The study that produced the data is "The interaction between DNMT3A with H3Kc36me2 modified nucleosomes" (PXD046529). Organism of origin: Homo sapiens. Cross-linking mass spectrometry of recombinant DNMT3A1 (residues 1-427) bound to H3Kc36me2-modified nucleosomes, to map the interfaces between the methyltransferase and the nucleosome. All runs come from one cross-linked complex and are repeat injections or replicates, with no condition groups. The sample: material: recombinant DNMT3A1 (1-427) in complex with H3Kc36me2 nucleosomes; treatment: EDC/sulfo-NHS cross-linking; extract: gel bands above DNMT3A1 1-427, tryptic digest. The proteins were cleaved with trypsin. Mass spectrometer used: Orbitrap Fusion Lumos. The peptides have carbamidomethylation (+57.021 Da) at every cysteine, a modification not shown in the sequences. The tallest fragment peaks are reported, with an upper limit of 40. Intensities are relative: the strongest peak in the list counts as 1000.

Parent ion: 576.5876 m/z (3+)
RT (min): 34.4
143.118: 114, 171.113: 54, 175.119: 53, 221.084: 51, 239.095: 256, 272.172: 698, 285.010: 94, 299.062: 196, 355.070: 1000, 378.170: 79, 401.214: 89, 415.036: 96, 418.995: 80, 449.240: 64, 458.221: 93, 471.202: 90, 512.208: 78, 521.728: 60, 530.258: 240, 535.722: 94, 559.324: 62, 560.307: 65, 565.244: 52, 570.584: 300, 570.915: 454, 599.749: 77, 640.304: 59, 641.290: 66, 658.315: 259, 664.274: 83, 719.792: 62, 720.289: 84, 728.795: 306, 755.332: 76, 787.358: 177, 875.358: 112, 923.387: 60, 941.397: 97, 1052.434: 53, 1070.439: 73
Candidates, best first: {"[Glu->pyro-Glu]-EEDRKDGEEQEEPR": 0.70, "other": 0.30}
Fragment ions:
ion	m/z
y1+	175.119
y2+	272.172
b6++	378.170
y3+	401.214
y11+++	458.221
b8++	471.202
b4+	512.208
y4+	530.258
b9++	535.722
precursor-H2O+++	570.584
precursor-NH3+++	570.915
b10++	599.749
b5+	640.304
y5-NH3+	641.290
y5+	658.315
b11++	664.274
b12-H2O++	719.792
b12-H2O++ isotope	720.289
b12++	728.795
b6+	755.332
y6+	787.358
b8-H2O+	923.387
b8+	941.397
b9-H2O+	1052.434
b9+	1070.439